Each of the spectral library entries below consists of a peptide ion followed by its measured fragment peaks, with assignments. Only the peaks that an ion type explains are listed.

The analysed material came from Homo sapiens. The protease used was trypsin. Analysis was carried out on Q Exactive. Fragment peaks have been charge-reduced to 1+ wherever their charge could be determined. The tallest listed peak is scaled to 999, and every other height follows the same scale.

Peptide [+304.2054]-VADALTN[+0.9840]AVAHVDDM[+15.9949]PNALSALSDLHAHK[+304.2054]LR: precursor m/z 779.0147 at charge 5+
- [110.072 195] (imm(H))
- [175.119 77] (y1)
- [212.103 145] (PN internal)
- [283.141 65] (PNA internal)
- [305.211 120] (intact tag)
- [475.318 47] (b2)
- [589.876 149] (y7^2+)
- [590.346 243] (b3)
- [661.383 398] (b4)
- [774.466 223] (b5)
- [857.567 76] (y4)
- [928.608 71] (y5)
- [990.544 70] (b7)
- [1061.579 47] (b8)
- [1065.658 108] (y6)
- [1293.775 90] (y8)
- [1368.746 66] (b11)
- [1380.801 335] (y9)
- [1467.818 75] (b12)
- [1493.888 350] (y10)
- [1564.925 256] (y11)
- [1633.948 74] (y12-H2O)
- [1651.957 999] (y12)
- [1697.865 177] (b14)
- [1765.041 332] (y13)
- [1836.076 163] (y14)
- [1844.903 370] (b15)
- [2127.031 254] (b18)
P(correct): 98%